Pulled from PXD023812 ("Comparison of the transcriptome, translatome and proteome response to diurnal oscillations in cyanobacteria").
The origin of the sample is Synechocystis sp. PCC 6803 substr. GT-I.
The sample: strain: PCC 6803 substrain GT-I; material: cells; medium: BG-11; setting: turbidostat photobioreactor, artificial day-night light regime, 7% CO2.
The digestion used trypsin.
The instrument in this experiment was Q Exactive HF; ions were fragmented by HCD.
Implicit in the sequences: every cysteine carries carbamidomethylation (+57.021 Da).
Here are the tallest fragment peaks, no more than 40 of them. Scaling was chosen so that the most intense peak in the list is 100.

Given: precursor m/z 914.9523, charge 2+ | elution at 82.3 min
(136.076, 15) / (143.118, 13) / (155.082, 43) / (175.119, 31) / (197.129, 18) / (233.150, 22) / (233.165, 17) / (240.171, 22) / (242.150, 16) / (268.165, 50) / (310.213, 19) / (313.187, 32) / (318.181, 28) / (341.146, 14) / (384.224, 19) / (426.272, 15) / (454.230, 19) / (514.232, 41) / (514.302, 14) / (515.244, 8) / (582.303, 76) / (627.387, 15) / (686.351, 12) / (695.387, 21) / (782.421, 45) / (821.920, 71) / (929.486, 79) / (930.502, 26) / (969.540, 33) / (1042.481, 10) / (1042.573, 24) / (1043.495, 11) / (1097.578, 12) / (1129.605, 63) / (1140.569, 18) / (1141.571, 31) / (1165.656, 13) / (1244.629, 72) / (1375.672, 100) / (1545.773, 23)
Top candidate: N[Deamidated]APGIMDSLFSLPFYR
Probability correct: 98%
Mods: deamidation on N1
Formula: C85H125N19O24S
Calculated monoisotopic mass: 1827.8866 Da
Precursor mass error: +1.9 ppm
Fragment annotation:
(136.076, 15) Y immonium / (143.118, 13) ? / (155.082, 43) int PG / (175.119, 31) y1 / (197.129, 18) ? / (233.150, 22) ? / (233.165, 17) ? / (240.171, 22) ? / (242.150, 16) ? / (268.165, 50) int PGI / (310.213, 19) ? / (313.187, 32) ? / (318.181, 28) ? / (341.146, 14) b4 / (384.224, 19) ? / (426.272, 15) ? / (454.230, 19) b5 / (514.232, 41) int PGIMD / (514.302, 14) ? / (515.244, 8) ? / (582.303, 76) y4 / (627.387, 15) ? / (686.351, 12) ? / (695.387, 21) y5 / (782.421, 45) y6 / (821.920, 71) y14++ / (929.486, 79) y7 / (930.502, 26) ? / (969.540, 33) ? / (1042.481, 10) ? / (1042.573, 24) y8 / (1043.495, 11) ? / (1097.578, 12) ? / (1129.605, 63) y9 / (1140.569, 18) ? / (1141.571, 31) ? / (1165.656, 13) ? / (1244.629, 72) y10 / (1375.672, 100) y11 / (1545.773, 23) y13